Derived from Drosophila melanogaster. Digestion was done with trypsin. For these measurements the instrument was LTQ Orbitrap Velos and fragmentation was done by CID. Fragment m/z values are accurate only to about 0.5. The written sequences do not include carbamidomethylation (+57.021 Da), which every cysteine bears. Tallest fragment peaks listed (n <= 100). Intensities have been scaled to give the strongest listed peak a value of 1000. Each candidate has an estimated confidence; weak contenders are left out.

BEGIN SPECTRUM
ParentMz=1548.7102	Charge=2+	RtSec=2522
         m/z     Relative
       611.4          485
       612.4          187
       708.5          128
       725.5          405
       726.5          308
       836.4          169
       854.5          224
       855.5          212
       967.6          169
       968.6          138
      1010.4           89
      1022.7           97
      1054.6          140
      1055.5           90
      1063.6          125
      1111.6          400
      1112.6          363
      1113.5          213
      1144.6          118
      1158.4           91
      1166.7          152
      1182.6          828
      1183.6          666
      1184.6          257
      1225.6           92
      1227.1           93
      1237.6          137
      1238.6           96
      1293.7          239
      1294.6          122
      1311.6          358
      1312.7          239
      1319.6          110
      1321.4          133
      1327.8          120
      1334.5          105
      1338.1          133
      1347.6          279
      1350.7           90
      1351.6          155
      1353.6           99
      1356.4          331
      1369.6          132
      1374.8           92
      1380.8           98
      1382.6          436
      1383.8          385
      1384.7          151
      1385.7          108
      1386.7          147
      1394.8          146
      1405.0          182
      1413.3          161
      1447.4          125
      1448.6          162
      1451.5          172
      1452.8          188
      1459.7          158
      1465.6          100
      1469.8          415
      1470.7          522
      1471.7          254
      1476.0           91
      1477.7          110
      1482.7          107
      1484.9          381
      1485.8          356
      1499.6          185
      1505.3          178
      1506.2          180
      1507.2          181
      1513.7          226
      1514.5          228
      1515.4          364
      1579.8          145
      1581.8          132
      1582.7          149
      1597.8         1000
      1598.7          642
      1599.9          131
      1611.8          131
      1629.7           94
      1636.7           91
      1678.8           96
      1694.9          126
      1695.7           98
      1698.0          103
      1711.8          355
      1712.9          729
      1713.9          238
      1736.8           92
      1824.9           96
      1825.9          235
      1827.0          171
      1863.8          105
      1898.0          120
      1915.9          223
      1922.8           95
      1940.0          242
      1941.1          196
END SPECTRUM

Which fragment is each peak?
611.4: y(6)
725.5: y(7) +N
854.5: y(8) +E
967.6: y(9) +I
1054.6: y(10) +S
1111.6: y(11) +G
1182.6: y(12) +A
1311.6: y(13) +E
1382.6: y(14) +A
1469.8: y(15) +S
1597.8: y(16) +Q
1711.8: y(17) +N
1824.9: y(18) +L
1484.9: y(30)^2
1158.4: b(13)
1499.6: b(16) +NLN
708.5: y(7)-NH3
836.4: y(8)-H2O
1293.7: y(13)-H2O
1579.8: y(16)-H2O
1694.9: y(17)-NH3
612.4: y(6) M+1
1055.5: y(10) M+1
1183.6: y(12) M+1
1294.6: y(13)-H2O M+1
1312.7: y(13) M+1
1383.8: y(14) M+1
1598.7: y(16) M+1
1695.7: y(17)-NH3 M+1

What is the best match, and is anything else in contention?
  AGGSNGSNNGNNNNLNQSAEAGSIENPGKPGR: near certain, 99%